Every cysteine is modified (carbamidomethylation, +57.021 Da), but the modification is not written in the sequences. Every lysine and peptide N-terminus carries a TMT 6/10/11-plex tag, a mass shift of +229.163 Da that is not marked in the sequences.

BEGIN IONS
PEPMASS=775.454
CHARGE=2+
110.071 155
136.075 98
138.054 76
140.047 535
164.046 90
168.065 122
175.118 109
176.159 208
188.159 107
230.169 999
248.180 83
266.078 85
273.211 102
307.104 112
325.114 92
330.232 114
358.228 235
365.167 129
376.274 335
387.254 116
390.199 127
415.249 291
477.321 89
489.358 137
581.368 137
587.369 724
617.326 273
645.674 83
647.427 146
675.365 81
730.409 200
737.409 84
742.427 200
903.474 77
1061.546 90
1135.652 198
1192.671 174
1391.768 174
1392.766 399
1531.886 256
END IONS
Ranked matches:
1. GQPGIYTDIK: 0.80
2. QGPGIYTDIK: 0.10
Assigned peaks for the first candidate: 230.169 tag ion, 376.274 y1, 415.249 b2, 1135.652 y8, 489.358 y2, 387.254 a2, 136.075 imm. Y, 1061.546 b8

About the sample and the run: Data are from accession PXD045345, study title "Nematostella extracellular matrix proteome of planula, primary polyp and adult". Organism: Nematostella vectensis. Conditions of this sample: material: decellularized mesoglea (extracellular matrix). The peptides come from proteins digested with trypsin. Acquisition was done on Q Exactive.